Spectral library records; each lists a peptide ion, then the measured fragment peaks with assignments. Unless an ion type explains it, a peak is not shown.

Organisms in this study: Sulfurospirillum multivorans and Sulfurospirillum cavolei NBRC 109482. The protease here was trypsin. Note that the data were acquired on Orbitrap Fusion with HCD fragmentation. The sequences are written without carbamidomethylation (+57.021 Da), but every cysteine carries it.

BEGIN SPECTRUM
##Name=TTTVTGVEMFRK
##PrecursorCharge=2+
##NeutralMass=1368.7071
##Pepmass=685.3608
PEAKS
1223.611;12 (b11)
1167.620;14 (y10)
1066.573;14 (y9)
967.504;54 (y8)
950.478;10 (y8-17)
866.456;29 (y7)
710.366;13 (y5)
676.356;24 (prec-18(2+))
385.208;12 (b4-18)
286.140;32 (b3-18)
203.103;14 (b2)
185.092;11 (b2-18)
175.108;11 (a2)
129.102;100 (y1-18)
END SPECTRUM
ID confidence: 99%

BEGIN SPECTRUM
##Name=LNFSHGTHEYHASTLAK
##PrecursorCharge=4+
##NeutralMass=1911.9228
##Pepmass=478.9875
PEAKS
890.476;16 (y8)
769.874;29 (y14(2+))
727.411;25 (y7)
726.357;25 (y13(2+))
657.827;40 (y12(2+))
600.622;28 (y16(3+))
590.352;42 (y6)
578.792;12 (y10(2+))
565.935;14 (b15(3+))
562.607;24 (y15(3+))
519.315;24 (y5)
513.584;23 (y14(3+))
484.573;31 (y13(3+))
445.741;19 (y8(2+))
364.209;25 (y7(2+))
262.119;13 (int. NF)
235.108;27 (int. FS)
234.124;41 (int. NF-28)
228.135;30 (b2)
225.098;15 (int. SH)
218.150;38 (y2)
211.108;20 (b2-17)
207.113;35 (int. FS-28)
201.124;12 (y2-17)
200.140;18 (a2)
147.113;79 (y1)
136.076;26 (imm(Y))
130.086;49 (y1-17)
129.102;100 (y1-18)
120.081;20 (imm(F))
110.071;22 (imm(H))
END SPECTRUM
ID confidence: 99%